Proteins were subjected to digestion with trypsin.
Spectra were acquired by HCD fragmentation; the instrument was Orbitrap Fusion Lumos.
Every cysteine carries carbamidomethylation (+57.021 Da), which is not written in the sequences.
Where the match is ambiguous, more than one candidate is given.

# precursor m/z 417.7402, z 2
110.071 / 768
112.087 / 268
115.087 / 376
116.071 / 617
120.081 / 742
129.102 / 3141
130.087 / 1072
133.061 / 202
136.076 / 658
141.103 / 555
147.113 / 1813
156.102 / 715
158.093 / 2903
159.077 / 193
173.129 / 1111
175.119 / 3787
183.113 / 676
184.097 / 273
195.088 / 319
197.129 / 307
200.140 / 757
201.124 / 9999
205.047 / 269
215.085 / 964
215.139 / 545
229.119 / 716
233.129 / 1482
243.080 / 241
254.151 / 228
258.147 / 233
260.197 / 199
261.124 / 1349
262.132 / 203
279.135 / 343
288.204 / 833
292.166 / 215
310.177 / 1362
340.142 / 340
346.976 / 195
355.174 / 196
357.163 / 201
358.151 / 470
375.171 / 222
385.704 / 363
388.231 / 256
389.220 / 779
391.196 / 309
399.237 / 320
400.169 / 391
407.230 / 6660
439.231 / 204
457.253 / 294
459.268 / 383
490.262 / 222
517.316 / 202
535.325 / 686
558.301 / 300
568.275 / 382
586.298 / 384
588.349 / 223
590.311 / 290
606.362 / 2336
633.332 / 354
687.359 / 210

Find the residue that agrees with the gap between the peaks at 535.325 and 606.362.
The gap comes to 71.037. The residue that fits is alanine (A), residue mass 71.037.

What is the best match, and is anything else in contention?
  DIAKPYK (99%)

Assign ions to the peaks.
129.102: y1-H2O, 130.087: y1-NH3, 136.076: immonium Y, 147.113: y1, 200.140: int(AK), 201.124: a2, 229.119: b2, 233.129: int(PY-CO), 254.151: b5-H2O++, 261.124: int(PY), 292.166: y2-H2O, 310.177: y2, 389.220: y3-H2O, 407.230: y3, 517.316: y4-H2O, 535.325: y4, 606.362: y5

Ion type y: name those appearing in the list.
y1, y2, y3, y4 and y5.

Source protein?
Interleukin-1 receptor-like 1 (IL1RL1, Q01638), residues 363 to 369.

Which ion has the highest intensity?
The ion observed at m/z 201.124 is a2. It represents the first 2 residues (DI), charge 1+, minus CO.